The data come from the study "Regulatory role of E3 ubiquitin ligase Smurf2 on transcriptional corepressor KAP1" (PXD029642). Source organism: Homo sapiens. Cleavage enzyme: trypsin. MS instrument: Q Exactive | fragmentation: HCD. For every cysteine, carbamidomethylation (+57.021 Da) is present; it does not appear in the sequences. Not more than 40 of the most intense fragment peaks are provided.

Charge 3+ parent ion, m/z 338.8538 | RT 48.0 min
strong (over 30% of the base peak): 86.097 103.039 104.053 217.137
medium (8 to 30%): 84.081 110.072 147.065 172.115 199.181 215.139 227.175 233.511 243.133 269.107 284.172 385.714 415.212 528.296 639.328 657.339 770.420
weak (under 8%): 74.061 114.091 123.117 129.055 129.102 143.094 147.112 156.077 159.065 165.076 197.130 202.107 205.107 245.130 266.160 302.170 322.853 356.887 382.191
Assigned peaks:
y1	147.11
y1^2	74.06
y2	284.17
y3	415.21
y4	528.30
y5	657.34
y6	770.42
y6^2	385.71
b2	245.13
y1-H2O	129.10
y2-H2O	266.16
y5-H2O	639.33
a2	217.14
IL-CO internal	199.18
LE-CO internal	215.14
IL internal	227.18
LE internal	243.13
MH internal	269.11
IMH internal	382.19
imm K-NH3	84.08
imm L/I	86.10
imm M	104.05
imm H	110.07
Proposed peptide: MILEIMHK
Reliability: 99%
Could also be: none found
Monoisotopic mass: 1013.5402 Da; Precursor mass error: -0.6 ppm; Bonds covered: 6 of 7; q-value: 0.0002; Protein: Insulin-like growth factor 2 mRNA-binding protein 1 (IGF2BP1, Q9NZI8); Position in protein: 259-266; Protein's organism: Homo sapiens; Neutral mass: 1013.540 Da; Order taken from the database: M1-I2